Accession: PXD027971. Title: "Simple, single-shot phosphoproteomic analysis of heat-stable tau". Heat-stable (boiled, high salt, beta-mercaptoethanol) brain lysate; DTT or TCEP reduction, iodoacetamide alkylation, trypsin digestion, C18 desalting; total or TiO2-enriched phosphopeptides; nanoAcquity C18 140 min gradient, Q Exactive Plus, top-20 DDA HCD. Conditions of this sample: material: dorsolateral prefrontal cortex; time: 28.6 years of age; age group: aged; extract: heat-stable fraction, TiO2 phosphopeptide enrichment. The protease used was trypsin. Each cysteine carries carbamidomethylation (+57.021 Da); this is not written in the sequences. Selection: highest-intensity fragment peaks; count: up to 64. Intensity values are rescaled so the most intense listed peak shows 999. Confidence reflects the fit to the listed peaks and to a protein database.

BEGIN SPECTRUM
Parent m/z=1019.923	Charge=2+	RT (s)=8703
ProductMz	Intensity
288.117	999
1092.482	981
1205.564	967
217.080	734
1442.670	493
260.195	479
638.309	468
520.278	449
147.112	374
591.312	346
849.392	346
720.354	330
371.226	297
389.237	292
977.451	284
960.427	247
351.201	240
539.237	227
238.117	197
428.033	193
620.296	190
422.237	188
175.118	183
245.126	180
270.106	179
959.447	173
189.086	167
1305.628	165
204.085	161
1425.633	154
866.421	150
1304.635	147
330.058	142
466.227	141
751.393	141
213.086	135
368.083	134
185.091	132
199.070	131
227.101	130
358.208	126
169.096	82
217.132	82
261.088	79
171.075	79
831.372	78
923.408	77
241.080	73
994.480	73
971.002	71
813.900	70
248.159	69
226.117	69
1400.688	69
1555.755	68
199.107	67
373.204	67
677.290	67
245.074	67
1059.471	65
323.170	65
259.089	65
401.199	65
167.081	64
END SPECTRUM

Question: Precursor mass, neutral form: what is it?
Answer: Neutral mass: 2037.831 Da; formula: (m/z − 1.00728) × 2.

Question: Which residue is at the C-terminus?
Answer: K = lysine.

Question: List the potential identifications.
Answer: SEALS(ph)S(ph)VLDQEEAMEIK - 0.99

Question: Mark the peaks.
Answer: {"147.112": "y1+", "189.086": "a2+", "199.070": "b2-H2O+", "217.080": "b2+", "241.080": "internal EE-H2O", "259.089": "internal EE", "260.195": "y2+", "261.088": "internal ME", "270.106": "b3-H2O+", "288.117": "b3+", "371.226": "y3-H2O+", "373.204": "a4+", "389.237": "y3+", "401.199": "b4+", "520.278": "y4+", "591.312": "y5+", "720.354": "y6+", "849.392": "y7+", "959.447": "y8-H2O+", "960.427": "y8-NH3+", "977.451": "y8+", "1092.482": "y9+", "1205.564": "y10+", "1304.635": "y11+", "1305.628": "y11+ isotope"}